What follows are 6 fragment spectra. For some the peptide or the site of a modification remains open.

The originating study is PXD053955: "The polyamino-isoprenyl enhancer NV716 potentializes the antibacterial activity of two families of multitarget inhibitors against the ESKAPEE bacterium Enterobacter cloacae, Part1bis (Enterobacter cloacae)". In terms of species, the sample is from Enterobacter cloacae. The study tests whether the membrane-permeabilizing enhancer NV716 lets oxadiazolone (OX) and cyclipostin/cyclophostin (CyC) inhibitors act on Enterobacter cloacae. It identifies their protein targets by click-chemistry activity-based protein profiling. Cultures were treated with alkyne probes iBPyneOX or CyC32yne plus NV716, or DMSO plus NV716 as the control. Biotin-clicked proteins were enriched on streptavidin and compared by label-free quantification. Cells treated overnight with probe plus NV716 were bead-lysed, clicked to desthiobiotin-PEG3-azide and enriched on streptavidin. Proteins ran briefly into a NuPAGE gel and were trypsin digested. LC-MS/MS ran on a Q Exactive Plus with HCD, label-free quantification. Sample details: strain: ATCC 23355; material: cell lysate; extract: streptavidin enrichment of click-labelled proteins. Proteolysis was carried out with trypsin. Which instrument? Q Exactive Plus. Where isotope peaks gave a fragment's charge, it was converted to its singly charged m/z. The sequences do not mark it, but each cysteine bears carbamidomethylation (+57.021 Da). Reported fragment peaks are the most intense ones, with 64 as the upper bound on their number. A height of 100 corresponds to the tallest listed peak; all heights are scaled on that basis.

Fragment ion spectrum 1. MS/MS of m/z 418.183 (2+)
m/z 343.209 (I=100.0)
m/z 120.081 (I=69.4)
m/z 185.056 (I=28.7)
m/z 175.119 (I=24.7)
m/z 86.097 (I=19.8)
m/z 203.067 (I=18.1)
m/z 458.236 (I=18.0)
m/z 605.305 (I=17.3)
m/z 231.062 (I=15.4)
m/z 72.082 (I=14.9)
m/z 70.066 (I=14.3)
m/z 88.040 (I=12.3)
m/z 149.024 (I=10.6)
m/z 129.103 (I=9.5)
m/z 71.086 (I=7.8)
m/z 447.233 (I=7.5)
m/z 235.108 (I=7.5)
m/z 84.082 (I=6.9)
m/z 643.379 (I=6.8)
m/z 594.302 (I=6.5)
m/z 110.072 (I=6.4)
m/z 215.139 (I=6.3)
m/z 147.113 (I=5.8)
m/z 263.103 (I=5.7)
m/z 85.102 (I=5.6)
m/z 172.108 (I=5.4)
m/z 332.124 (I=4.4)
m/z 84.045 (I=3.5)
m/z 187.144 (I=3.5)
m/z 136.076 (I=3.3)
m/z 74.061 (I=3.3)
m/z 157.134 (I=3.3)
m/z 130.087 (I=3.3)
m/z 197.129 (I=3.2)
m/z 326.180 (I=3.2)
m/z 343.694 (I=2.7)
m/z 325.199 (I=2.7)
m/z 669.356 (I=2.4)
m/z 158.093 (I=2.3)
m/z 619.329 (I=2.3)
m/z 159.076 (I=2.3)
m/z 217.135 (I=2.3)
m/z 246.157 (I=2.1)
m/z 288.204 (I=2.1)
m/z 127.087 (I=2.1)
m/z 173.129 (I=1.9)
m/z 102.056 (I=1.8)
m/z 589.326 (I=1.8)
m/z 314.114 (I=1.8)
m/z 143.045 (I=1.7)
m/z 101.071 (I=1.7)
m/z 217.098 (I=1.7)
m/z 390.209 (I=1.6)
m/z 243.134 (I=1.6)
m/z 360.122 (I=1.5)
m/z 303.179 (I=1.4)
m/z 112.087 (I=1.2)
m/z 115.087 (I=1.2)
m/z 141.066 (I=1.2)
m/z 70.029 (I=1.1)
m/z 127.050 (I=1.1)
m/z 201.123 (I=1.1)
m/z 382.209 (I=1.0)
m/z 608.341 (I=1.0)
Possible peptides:
#1 DDFDPAR	90%
Backbone bonds with an ion: 5 of 6
Ion assignments:
m/z 343.209 (I=100.0) = y3
m/z 120.081 (I=69.4) = imm F
m/z 185.056 (I=28.7) = ?
m/z 175.119 (I=24.7) = y1
m/z 86.097 (I=19.8) = ?
m/z 203.067 (I=18.1) = a2
m/z 458.236 (I=18.0) = y4
m/z 605.305 (I=17.3) = y5
m/z 231.062 (I=15.4) = b2
m/z 72.082 (I=14.9) = ?
m/z 70.066 (I=14.3) = imm P
m/z 88.040 (I=12.3) = a1
m/z 149.024 (I=10.6) = ?
m/z 129.103 (I=9.5) = ?
m/z 71.086 (I=7.8) = ?
m/z 447.233 (I=7.5) = ?
m/z 235.108 (I=7.5) = DF-CO internal
m/z 84.082 (I=6.9) = ?
m/z 643.379 (I=6.8) = ?
m/z 594.302 (I=6.5) = ?
m/z 110.072 (I=6.4) = ?
m/z 215.139 (I=6.3) = ?
m/z 147.113 (I=5.8) = ?
m/z 263.103 (I=5.7) = DF internal
m/z 85.102 (I=5.6) = ?
m/z 172.108 (I=5.4) = ?
m/z 332.124 (I=4.4) = ?
m/z 84.045 (I=3.5) = ?
m/z 187.144 (I=3.5) = ?
m/z 136.076 (I=3.3) = ?
m/z 74.061 (I=3.3) = ?
m/z 157.134 (I=3.3) = ?
m/z 130.087 (I=3.3) = ?
m/z 197.129 (I=3.2) = ?
m/z 326.180 (I=3.2) = y3-NH3
m/z 343.694 (I=2.7) = ?
m/z 325.199 (I=2.7) = y3-H2O
m/z 669.356 (I=2.4) = ?
m/z 158.093 (I=2.3) = y1-NH3
m/z 619.329 (I=2.3) = ?
m/z 159.076 (I=2.3) = ?
m/z 217.135 (I=2.3) = ?
m/z 246.157 (I=2.1) = y2
m/z 288.204 (I=2.1) = ?
m/z 127.087 (I=2.1) = ?
m/z 173.129 (I=1.9) = ?
m/z 102.056 (I=1.8) = ?
m/z 589.326 (I=1.8) = ?
m/z 314.114 (I=1.8) = ?
m/z 143.045 (I=1.7) = ?
m/z 101.071 (I=1.7) = ?
m/z 217.098 (I=1.7) = ?
m/z 390.209 (I=1.6) = ?
m/z 243.134 (I=1.6) = ?
m/z 360.122 (I=1.5) = b3-H2O
m/z 303.179 (I=1.4) = ?
m/z 112.087 (I=1.2) = imm R-NH3
m/z 115.087 (I=1.2) = ?
m/z 141.066 (I=1.2) = ?
m/z 70.029 (I=1.1) = ?
m/z 127.050 (I=1.1) = ?
m/z 201.123 (I=1.1) = ?
m/z 382.209 (I=1.0) = ?
m/z 608.341 (I=1.0) = ?

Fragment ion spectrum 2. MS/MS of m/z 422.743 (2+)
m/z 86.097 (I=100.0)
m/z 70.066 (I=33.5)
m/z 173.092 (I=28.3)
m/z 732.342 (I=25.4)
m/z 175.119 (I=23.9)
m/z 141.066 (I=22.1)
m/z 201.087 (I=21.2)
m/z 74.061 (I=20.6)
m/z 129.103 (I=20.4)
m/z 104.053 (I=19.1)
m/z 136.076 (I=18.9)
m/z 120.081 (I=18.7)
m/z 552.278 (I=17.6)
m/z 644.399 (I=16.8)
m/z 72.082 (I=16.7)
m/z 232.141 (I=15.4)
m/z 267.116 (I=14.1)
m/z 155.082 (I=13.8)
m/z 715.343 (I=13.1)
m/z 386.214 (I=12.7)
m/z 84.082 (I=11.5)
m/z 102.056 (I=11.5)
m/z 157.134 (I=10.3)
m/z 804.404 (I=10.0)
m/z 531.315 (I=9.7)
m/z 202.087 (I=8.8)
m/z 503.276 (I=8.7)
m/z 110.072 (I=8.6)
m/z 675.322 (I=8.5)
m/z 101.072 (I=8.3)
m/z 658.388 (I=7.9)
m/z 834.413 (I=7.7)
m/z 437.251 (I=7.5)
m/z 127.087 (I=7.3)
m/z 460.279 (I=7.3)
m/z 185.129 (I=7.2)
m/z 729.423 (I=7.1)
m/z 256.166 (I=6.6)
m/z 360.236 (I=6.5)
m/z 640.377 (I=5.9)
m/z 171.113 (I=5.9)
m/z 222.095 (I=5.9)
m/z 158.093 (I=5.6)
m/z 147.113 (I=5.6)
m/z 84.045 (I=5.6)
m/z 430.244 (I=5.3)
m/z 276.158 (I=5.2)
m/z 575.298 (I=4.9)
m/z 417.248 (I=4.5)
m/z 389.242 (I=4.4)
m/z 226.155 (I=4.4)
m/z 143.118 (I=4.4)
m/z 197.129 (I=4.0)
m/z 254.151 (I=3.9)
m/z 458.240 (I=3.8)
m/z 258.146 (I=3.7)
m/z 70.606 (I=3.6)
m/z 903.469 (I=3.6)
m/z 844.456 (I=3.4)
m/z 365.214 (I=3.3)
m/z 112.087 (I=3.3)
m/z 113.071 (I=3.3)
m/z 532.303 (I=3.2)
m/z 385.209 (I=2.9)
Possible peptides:
#1 AELAALEK	95%
Backbone bonds with an ion: 6 of 7
Ion assignments:
m/z 86.097 (I=100.0) = imm L/I
m/z 70.066 (I=33.5) = ?
m/z 173.092 (I=28.3) = a2
m/z 732.342 (I=25.4) = ?
m/z 175.119 (I=23.9) = ?
m/z 141.066 (I=22.1) = ?
m/z 201.087 (I=21.2) = b2
m/z 74.061 (I=20.6) = ?
m/z 129.103 (I=20.4) = y1-H2O
m/z 104.053 (I=19.1) = ?
m/z 136.076 (I=18.9) = ?
m/z 120.081 (I=18.7) = ?
m/z 552.278 (I=17.6) = ?
m/z 644.399 (I=16.8) = y6
m/z 72.082 (I=16.7) = ?
m/z 232.141 (I=15.4) = ?
m/z 267.116 (I=14.1) = ?
m/z 155.082 (I=13.8) = ?
m/z 715.343 (I=13.1) = ?
m/z 386.214 (I=12.7) = ?
m/z 84.082 (I=11.5) = imm K-NH3
m/z 102.056 (I=11.5) = imm E
m/z 157.134 (I=10.3) = ?
m/z 804.404 (I=10.0) = ?
m/z 531.315 (I=9.7) = y5
m/z 202.087 (I=8.8) = ?
m/z 503.276 (I=8.7) = ?
m/z 110.072 (I=8.6) = ?
m/z 675.322 (I=8.5) = ?
m/z 101.072 (I=8.3) = ?
m/z 658.388 (I=7.9) = ?
m/z 834.413 (I=7.7) = ?
m/z 437.251 (I=7.5) = ?
m/z 127.087 (I=7.3) = ?
m/z 460.279 (I=7.3) = y4
m/z 185.129 (I=7.2) = ?
m/z 729.423 (I=7.1) = ?
m/z 256.166 (I=6.6) = LAA internal
m/z 360.236 (I=6.5) = ?
m/z 640.377 (I=5.9) = ?
m/z 171.113 (I=5.9) = ?
m/z 222.095 (I=5.9) = ?
m/z 158.093 (I=5.6) = ?
m/z 147.113 (I=5.6) = y1
m/z 84.045 (I=5.6) = imm E-H2O
m/z 430.244 (I=5.3) = ?
m/z 276.158 (I=5.2) = y2
m/z 575.298 (I=4.9) = ?
m/z 417.248 (I=4.5) = ?
m/z 389.242 (I=4.4) = y3
m/z 226.155 (I=4.4) = ?
m/z 143.118 (I=4.4) = ?
m/z 197.129 (I=4.0) = ?
m/z 254.151 (I=3.9) = ?
m/z 458.240 (I=3.8) = ?
m/z 258.146 (I=3.7) = y2-H2O
m/z 70.606 (I=3.6) = ?
m/z 903.469 (I=3.6) = ?
m/z 844.456 (I=3.4) = ?
m/z 365.214 (I=3.3) = ?
m/z 112.087 (I=3.3) = ?
m/z 113.071 (I=3.3) = ?
m/z 532.303 (I=3.2) = ?
m/z 385.209 (I=2.9) = b4

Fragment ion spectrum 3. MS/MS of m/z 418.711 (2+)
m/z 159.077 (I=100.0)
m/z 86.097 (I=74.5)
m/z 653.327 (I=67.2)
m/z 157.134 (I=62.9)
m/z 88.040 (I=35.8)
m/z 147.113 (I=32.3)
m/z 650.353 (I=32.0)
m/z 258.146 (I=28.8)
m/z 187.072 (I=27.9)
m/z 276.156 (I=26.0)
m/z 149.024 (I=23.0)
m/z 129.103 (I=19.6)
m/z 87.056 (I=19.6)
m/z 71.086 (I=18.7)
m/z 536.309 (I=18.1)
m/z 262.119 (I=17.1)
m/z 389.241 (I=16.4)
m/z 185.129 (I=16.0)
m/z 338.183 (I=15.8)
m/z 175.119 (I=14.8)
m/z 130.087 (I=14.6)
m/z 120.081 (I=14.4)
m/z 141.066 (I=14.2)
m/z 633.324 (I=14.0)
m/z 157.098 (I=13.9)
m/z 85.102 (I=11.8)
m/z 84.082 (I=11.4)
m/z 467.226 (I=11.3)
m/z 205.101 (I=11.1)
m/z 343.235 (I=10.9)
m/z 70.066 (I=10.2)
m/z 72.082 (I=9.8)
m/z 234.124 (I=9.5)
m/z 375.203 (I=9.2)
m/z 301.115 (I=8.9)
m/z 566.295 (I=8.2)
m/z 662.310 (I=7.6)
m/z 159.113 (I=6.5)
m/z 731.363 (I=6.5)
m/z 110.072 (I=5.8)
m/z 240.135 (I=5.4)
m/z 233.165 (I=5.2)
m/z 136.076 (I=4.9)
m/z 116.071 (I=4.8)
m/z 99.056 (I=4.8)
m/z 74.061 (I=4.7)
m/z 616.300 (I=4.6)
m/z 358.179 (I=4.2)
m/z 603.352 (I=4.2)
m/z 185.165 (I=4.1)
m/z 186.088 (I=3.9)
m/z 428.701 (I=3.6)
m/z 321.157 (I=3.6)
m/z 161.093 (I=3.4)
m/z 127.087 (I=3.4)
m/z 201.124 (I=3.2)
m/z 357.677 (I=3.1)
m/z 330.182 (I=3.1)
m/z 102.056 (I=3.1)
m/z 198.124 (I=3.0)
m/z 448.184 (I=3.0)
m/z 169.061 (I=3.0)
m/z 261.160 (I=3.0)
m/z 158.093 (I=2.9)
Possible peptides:
#1 DANFIEK	80%
#2 another sequence or form	20%
Ion assignments:
m/z 159.077 (I=100.0) = a2
m/z 86.097 (I=74.5) = imm L/I
m/z 653.327 (I=67.2) = ?
m/z 157.134 (I=62.9) = ?
m/z 88.040 (I=35.8) = a1
m/z 147.113 (I=32.3) = y1
m/z 650.353 (I=32.0) = y5
m/z 258.146 (I=28.8) = y2-H2O
m/z 187.072 (I=27.9) = b2
m/z 276.156 (I=26.0) = y2
m/z 149.024 (I=23.0) = ?
m/z 129.103 (I=19.6) = y1-H2O
m/z 87.056 (I=19.6) = imm N
m/z 71.086 (I=18.7) = ?
m/z 536.309 (I=18.1) = y4
m/z 262.119 (I=17.1) = NF internal
m/z 389.241 (I=16.4) = y3
m/z 185.129 (I=16.0) = ?
m/z 338.183 (I=15.8) = ?
m/z 175.119 (I=14.8) = ?
m/z 130.087 (I=14.6) = y1-NH3
m/z 120.081 (I=14.4) = imm F
m/z 141.066 (I=14.2) = ?
m/z 633.324 (I=14.0) = y5-NH3
m/z 157.098 (I=13.9) = ?
m/z 85.102 (I=11.8) = ?
m/z 84.082 (I=11.4) = imm K-NH3
m/z 467.226 (I=11.3) = ?
m/z 205.101 (I=11.1) = ?
m/z 343.235 (I=10.9) = ?
m/z 70.066 (I=10.2) = ?
m/z 72.082 (I=9.8) = ?
m/z 234.124 (I=9.5) = NF-CO internal
m/z 375.203 (I=9.2) = NFI internal
m/z 301.115 (I=8.9) = b3
m/z 566.295 (I=8.2) = ?
m/z 662.310 (I=7.6) = ?
m/z 159.113 (I=6.5) = ?
m/z 731.363 (I=6.5) = ?
m/z 110.072 (I=5.8) = ?
m/z 240.135 (I=5.4) = ?
m/z 233.165 (I=5.2) = FI-CO internal
m/z 136.076 (I=4.9) = ?
m/z 116.071 (I=4.8) = ?
m/z 99.056 (I=4.8) = ?
m/z 74.061 (I=4.7) = ?
m/z 616.300 (I=4.6) = ?
m/z 358.179 (I=4.2) = ?
m/z 603.352 (I=4.2) = ?
m/z 185.165 (I=4.1) = ?
m/z 186.088 (I=3.9) = AN internal
m/z 428.701 (I=3.6) = ?
m/z 321.157 (I=3.6) = ?
m/z 161.093 (I=3.4) = ?
m/z 127.087 (I=3.4) = ?
m/z 201.124 (I=3.2) = ?
m/z 357.677 (I=3.1) = ?
m/z 330.182 (I=3.1) = ?
m/z 102.056 (I=3.1) = imm E
m/z 198.124 (I=3.0) = ?
m/z 448.184 (I=3.0) = b4
m/z 169.061 (I=3.0) = b2-H2O
m/z 261.160 (I=3.0) = FI internal
m/z 158.093 (I=2.9) = AN-CO internal

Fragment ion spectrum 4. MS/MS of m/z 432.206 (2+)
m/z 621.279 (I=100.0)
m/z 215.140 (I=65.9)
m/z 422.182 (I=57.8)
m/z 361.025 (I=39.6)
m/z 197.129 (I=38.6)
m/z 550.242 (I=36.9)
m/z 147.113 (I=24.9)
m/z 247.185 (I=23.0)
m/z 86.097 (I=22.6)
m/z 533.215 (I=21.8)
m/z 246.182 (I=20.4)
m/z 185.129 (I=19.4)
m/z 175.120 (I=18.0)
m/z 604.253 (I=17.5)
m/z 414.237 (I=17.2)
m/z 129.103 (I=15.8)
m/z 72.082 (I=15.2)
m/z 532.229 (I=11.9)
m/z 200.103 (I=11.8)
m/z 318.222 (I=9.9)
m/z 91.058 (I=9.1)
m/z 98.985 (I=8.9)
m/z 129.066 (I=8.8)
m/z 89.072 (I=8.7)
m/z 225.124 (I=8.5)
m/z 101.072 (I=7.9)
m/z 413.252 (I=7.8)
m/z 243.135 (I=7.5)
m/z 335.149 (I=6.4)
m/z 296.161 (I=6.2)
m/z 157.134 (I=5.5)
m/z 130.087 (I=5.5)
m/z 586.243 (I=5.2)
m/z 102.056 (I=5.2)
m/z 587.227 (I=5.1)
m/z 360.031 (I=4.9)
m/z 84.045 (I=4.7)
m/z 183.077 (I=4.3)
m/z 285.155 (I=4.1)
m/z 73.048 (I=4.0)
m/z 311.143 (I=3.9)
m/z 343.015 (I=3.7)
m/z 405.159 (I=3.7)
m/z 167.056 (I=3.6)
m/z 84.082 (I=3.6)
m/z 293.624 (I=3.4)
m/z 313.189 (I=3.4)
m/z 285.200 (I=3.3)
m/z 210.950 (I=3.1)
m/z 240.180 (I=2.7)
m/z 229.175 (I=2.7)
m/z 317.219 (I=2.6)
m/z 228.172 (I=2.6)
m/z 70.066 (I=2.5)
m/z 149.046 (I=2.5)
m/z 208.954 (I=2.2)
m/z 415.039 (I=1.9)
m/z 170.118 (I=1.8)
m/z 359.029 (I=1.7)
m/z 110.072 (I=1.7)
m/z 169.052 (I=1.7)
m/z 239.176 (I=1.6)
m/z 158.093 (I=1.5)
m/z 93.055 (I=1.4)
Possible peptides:
#1 EIAQSCR	90%
Backbone bonds with an ion: 5 of 6
Ion assignments:
m/z 621.279 (I=100.0) = y5
m/z 215.140 (I=65.9) = a2
m/z 422.182 (I=57.8) = y3
m/z 361.025 (I=39.6) = ?
m/z 197.129 (I=38.6) = ?
m/z 550.242 (I=36.9) = y4
m/z 147.113 (I=24.9) = ?
m/z 247.185 (I=23.0) = ?
m/z 86.097 (I=22.6) = imm L/I
m/z 533.215 (I=21.8) = y4-NH3
m/z 246.182 (I=20.4) = ?
m/z 185.129 (I=19.4) = IA internal
m/z 175.120 (I=18.0) = y1
m/z 604.253 (I=17.5) = y5-NH3
m/z 414.237 (I=17.2) = ?
m/z 129.103 (I=15.8) = ?
m/z 72.082 (I=15.2) = ?
m/z 532.229 (I=11.9) = y4-H2O
m/z 200.103 (I=11.8) = AQ internal
m/z 318.222 (I=9.9) = ?
m/z 91.058 (I=9.1) = ?
m/z 98.985 (I=8.9) = ?
m/z 129.066 (I=8.8) = ?
m/z 89.072 (I=8.7) = ?
m/z 225.124 (I=8.5) = b2-H2O
m/z 101.072 (I=7.9) = imm Q
m/z 413.252 (I=7.8) = ?
m/z 243.135 (I=7.5) = b2
m/z 335.149 (I=6.4) = y2
m/z 296.161 (I=6.2) = b3-H2O
m/z 157.134 (I=5.5) = IA-CO internal
m/z 130.087 (I=5.5) = ?
m/z 586.243 (I=5.2) = ?
m/z 102.056 (I=5.2) = a1
m/z 587.227 (I=5.1) = ?
m/z 360.031 (I=4.9) = ?
m/z 84.045 (I=4.7) = imm E-H2O
m/z 183.077 (I=4.3) = ?
m/z 285.155 (I=4.1) = ?
m/z 73.048 (I=4.0) = ?
m/z 311.143 (I=3.9) = y5²⁺
m/z 343.015 (I=3.7) = ?
m/z 405.159 (I=3.7) = y3-NH3
m/z 167.056 (I=3.6) = ?
m/z 84.082 (I=3.6) = ?
m/z 293.624 (I=3.4) = ?
m/z 313.189 (I=3.4) = IAQ internal
m/z 285.200 (I=3.3) = ?
m/z 210.950 (I=3.1) = ?
m/z 240.180 (I=2.7) = ?
m/z 229.175 (I=2.7) = ?
m/z 317.219 (I=2.6) = ?
m/z 228.172 (I=2.6) = ?
m/z 70.066 (I=2.5) = ?
m/z 149.046 (I=2.5) = ?
m/z 208.954 (I=2.2) = ?
m/z 415.039 (I=1.9) = ?
m/z 170.118 (I=1.8) = ?
m/z 359.029 (I=1.7) = ?
m/z 110.072 (I=1.7) = ?
m/z 169.052 (I=1.7) = ?
m/z 239.176 (I=1.6) = ?
m/z 158.093 (I=1.5) = y1-NH3
m/z 93.055 (I=1.4) = ?

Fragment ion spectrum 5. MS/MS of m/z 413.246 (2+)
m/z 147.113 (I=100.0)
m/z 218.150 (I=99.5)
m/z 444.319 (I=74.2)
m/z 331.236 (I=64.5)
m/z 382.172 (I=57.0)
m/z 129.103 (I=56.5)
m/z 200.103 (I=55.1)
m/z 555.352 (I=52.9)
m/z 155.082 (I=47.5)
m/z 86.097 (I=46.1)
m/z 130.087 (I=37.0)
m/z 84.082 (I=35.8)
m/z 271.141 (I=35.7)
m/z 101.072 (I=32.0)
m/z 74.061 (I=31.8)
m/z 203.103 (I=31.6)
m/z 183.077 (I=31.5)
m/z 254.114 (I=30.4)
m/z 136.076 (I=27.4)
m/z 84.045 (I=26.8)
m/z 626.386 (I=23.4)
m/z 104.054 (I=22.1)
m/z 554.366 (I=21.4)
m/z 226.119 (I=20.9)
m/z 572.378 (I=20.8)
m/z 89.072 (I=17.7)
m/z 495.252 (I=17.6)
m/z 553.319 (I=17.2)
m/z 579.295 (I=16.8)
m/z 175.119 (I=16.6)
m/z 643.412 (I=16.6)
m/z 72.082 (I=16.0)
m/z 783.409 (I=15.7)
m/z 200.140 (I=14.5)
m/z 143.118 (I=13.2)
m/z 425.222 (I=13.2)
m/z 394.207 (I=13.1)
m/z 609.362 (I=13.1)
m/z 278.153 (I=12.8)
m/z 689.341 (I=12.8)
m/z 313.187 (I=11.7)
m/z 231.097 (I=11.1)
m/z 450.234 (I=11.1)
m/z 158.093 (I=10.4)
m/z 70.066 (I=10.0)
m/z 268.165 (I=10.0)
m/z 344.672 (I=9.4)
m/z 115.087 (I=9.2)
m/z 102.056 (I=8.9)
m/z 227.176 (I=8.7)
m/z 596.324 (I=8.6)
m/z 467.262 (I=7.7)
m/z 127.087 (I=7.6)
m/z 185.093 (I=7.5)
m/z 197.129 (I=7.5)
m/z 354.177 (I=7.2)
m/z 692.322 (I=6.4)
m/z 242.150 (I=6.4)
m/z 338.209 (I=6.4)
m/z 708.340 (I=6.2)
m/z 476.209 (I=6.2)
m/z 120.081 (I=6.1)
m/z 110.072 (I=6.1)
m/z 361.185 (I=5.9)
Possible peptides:
#1 (pyro)-QAAQLALK	25%
#2 (pyro)-QAQALALK	10%
#3 another sequence or form	65%
Ion assignments, assuming the first:
m/z 147.113 (I=100.0) = y1
m/z 218.150 (I=99.5) = ?
m/z 444.319 (I=74.2) = y4
m/z 331.236 (I=64.5) = y3
m/z 382.172 (I=57.0) = b4
m/z 129.103 (I=56.5) = y1-H2O
m/z 200.103 (I=55.1) = AQ internal
m/z 555.352 (I=52.9) = y5-NH3
m/z 155.082 (I=47.5) = a2
m/z 86.097 (I=46.1) = imm L/I
m/z 130.087 (I=37.0) = y1-NH3
m/z 84.082 (I=35.8) = imm K-NH3
m/z 271.141 (I=35.7) = AAQ internal
m/z 101.072 (I=32.0) = imm Q
m/z 74.061 (I=31.8) = ?
m/z 203.103 (I=31.6) = ?
m/z 183.077 (I=31.5) = b2
m/z 254.114 (I=30.4) = b3
m/z 136.076 (I=27.4) = ?
m/z 84.045 (I=26.8) = a1
m/z 626.386 (I=23.4) = y6-NH3
m/z 104.054 (I=22.1) = ?
m/z 554.366 (I=21.4) = ?
m/z 226.119 (I=20.9) = a3
m/z 572.378 (I=20.8) = y5
m/z 89.072 (I=17.7) = ?
m/z 495.252 (I=17.6) = b5
m/z 553.319 (I=17.2) = ?
m/z 579.295 (I=16.8) = ?
m/z 175.119 (I=16.6) = ?
m/z 643.412 (I=16.6) = y6
m/z 72.082 (I=16.0) = ?
m/z 783.409 (I=15.7) = ?
m/z 200.140 (I=14.5) = ?
m/z 143.118 (I=13.2) = ?
m/z 425.222 (I=13.2) = ?
m/z 394.207 (I=13.1) = ?
m/z 609.362 (I=13.1) = ?
m/z 278.153 (I=12.8) = ?
m/z 689.341 (I=12.8) = ?
m/z 313.187 (I=11.7) = AQL internal
m/z 231.097 (I=11.1) = ?
m/z 450.234 (I=11.1) = ?
m/z 158.093 (I=10.4) = ?
m/z 70.066 (I=10.0) = ?
m/z 268.165 (I=10.0) = ?
m/z 344.672 (I=9.4) = ?
m/z 115.087 (I=9.2) = ?
m/z 102.056 (I=8.9) = ?
m/z 227.176 (I=8.7) = ?
m/z 596.324 (I=8.6) = ?
m/z 467.262 (I=7.7) = a5
m/z 127.087 (I=7.6) = ?
m/z 185.093 (I=7.5) = ?
m/z 197.129 (I=7.5) = ?
m/z 354.177 (I=7.2) = a4
m/z 692.322 (I=6.4) = ?
m/z 242.150 (I=6.4) = QL internal
m/z 338.209 (I=6.4) = ?
m/z 708.340 (I=6.2) = ?
m/z 476.209 (I=6.2) = ?
m/z 120.081 (I=6.1) = ?
m/z 110.072 (I=6.1) = ?
m/z 361.185 (I=5.9) = ?

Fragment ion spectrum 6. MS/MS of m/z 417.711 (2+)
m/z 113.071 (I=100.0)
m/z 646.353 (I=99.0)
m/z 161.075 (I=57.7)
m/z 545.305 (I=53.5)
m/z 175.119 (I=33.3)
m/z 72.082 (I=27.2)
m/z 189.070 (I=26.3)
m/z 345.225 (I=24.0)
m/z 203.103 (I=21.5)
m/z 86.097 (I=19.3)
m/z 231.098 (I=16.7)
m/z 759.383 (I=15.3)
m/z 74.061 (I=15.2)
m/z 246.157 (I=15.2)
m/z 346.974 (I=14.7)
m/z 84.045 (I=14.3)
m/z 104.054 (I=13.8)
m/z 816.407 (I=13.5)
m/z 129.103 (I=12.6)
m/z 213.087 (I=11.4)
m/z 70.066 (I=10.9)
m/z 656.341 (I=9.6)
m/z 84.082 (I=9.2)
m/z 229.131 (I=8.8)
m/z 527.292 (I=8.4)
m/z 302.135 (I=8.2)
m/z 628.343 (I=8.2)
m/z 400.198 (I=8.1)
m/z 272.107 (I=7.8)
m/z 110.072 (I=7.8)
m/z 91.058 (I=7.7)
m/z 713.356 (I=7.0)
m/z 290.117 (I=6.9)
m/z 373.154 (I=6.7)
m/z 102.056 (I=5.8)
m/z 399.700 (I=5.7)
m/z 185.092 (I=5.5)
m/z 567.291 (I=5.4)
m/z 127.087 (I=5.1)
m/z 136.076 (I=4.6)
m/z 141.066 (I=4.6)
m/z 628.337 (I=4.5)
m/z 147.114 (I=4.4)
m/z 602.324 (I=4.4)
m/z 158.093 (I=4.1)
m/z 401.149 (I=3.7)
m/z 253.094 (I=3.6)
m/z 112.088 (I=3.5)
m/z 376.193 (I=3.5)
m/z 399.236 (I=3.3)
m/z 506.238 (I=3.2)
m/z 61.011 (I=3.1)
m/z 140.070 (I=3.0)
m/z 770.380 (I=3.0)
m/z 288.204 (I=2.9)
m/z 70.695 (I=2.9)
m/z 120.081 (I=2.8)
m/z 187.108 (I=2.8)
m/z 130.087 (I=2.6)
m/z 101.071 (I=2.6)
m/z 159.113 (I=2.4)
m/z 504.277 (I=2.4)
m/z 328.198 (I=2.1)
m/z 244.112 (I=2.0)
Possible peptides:
#1 GMTEAVAR	80%
#2 another sequence or form	20%
Ion assignments:
m/z 113.071 (I=100.0) = ?
m/z 646.353 (I=99.0) = y6
m/z 161.075 (I=57.7) = a2
m/z 545.305 (I=53.5) = y5
m/z 175.119 (I=33.3) = y1
m/z 72.082 (I=27.2) = imm V
m/z 189.070 (I=26.3) = b2
m/z 345.225 (I=24.0) = y3
m/z 203.103 (I=21.5) = TE-CO internal
m/z 86.097 (I=19.3) = ?
m/z 231.098 (I=16.7) = TE internal
m/z 759.383 (I=15.3) = y7-H2O
m/z 74.061 (I=15.2) = imm T
m/z 246.157 (I=15.2) = y2
m/z 346.974 (I=14.7) = ?
m/z 84.045 (I=14.3) = imm E-H2O
m/z 104.054 (I=13.8) = imm M
m/z 816.407 (I=13.5) = ?
m/z 129.103 (I=12.6) = ?
m/z 213.087 (I=11.4) = TE-H2O internal
m/z 70.066 (I=10.9) = ?
m/z 656.341 (I=9.6) = ?
m/z 84.082 (I=9.2) = ?
m/z 229.131 (I=8.8) = y2-NH3
m/z 527.292 (I=8.4) = y5-H2O
m/z 302.135 (I=8.2) = TEA internal
m/z 628.343 (I=8.2) = y6-H2O
m/z 400.198 (I=8.1) = ?
m/z 272.107 (I=7.8) = b3-H2O
m/z 110.072 (I=7.8) = ?
m/z 91.058 (I=7.7) = ?
m/z 713.356 (I=7.0) = ?
m/z 290.117 (I=6.9) = b3
m/z 373.154 (I=6.7) = ?
m/z 102.056 (I=5.8) = imm E
m/z 399.700 (I=5.7) = ?
m/z 185.092 (I=5.5) = ?
m/z 567.291 (I=5.4) = ?
m/z 127.087 (I=5.1) = ?
m/z 136.076 (I=4.6) = ?
m/z 141.066 (I=4.6) = ?
m/z 628.337 (I=4.5) = ?
m/z 147.114 (I=4.4) = ?
m/z 602.324 (I=4.4) = ?
m/z 158.093 (I=4.1) = y1-NH3
m/z 401.149 (I=3.7) = b4-H2O
m/z 253.094 (I=3.6) = ?
m/z 112.088 (I=3.5) = imm R-NH3
m/z 376.193 (I=3.5) = ?
m/z 399.236 (I=3.3) = y4-NH3
m/z 506.238 (I=3.2) = ?
m/z 61.011 (I=3.1) = ?
m/z 140.070 (I=3.0) = ?
m/z 770.380 (I=3.0) = ?
m/z 288.204 (I=2.9) = ?
m/z 70.695 (I=2.9) = ?
m/z 120.081 (I=2.8) = ?
m/z 187.108 (I=2.8) = ?
m/z 130.087 (I=2.6) = ?
m/z 101.071 (I=2.6) = ?
m/z 159.113 (I=2.4) = ?
m/z 504.277 (I=2.4) = ?
m/z 328.198 (I=2.1) = y3-NH3
m/z 244.112 (I=2.0) = ?